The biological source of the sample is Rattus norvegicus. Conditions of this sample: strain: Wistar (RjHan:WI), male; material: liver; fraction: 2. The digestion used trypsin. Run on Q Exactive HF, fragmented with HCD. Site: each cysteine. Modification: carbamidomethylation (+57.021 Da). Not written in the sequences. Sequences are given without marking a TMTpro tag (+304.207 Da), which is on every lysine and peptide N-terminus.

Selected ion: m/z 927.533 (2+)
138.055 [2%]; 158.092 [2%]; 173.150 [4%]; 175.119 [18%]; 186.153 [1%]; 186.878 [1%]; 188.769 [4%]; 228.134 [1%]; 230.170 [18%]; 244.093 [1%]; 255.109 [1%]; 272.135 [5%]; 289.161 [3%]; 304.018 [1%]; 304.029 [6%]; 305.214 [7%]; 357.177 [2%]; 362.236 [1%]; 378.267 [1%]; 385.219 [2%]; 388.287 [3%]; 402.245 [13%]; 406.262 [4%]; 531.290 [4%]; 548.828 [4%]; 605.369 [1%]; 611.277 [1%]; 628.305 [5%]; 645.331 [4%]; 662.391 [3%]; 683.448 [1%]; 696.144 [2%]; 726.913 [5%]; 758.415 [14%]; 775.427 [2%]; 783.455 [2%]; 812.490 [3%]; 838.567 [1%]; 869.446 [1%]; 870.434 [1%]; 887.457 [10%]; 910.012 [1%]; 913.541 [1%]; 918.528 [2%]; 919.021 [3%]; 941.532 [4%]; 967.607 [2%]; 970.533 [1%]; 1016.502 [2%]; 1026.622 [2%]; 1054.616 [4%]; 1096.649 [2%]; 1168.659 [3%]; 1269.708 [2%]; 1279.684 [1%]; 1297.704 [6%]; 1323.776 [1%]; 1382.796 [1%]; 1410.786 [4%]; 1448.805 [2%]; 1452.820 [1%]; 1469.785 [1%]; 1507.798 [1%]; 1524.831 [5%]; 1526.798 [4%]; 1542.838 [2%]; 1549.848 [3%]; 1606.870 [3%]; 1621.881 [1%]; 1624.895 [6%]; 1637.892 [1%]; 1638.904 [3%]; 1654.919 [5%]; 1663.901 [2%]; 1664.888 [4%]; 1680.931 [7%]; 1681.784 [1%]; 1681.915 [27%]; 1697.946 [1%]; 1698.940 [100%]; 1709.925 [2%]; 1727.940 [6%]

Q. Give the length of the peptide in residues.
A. Its length is 10 residues.

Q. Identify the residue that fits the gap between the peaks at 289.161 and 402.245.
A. A gap of 113.084 fits leucine or isoleucine (L/I), residue mass 113.084.

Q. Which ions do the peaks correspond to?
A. 175.119 is y(1) +R; 289.161 is y(2) +N; 402.245 is y(3) +L; 531.290 is y(4) +E; 645.331 is y(5) +N; 758.415 is y(6) +I; 887.457 is y(7) +E; 1016.502 is y(8) +E; 1448.805 is y(9) +K; 406.262 is b(1) +T; 838.567 is b(2) +K; 967.607 is b(3) +E; 1096.649 is b(4) +E; 605.369 is b(5)²⁺ +I; 1323.776 is b(6) +N; 662.391 is b(6)²⁺; 1452.820 is b(7) +E; 726.913 is b(7)²⁺; 783.455 is b(8)²⁺ +L; 158.092 is y(1)-NH3; 272.135 is y(2)-NH3; 385.219 is y(3)-NH3; 628.305 is y(5)-NH3; 869.446 is y(7)-H2O; 870.434 is y(7)-NH3; 378.267 is a(1); 918.528 is prec-H2O²⁺; 919.021 is prec-NH3²⁺; 357.177 is int EIN; 305.214 is cleaved tag

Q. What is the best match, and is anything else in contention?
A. TKEEINELNR (prob. 0.99)

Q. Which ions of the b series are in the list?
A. b1, b2, b3, b4, b5, b6, b7 and b8.

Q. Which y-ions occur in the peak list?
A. y1, y2, y3, y4, y5, y6, y7, y8 and y9.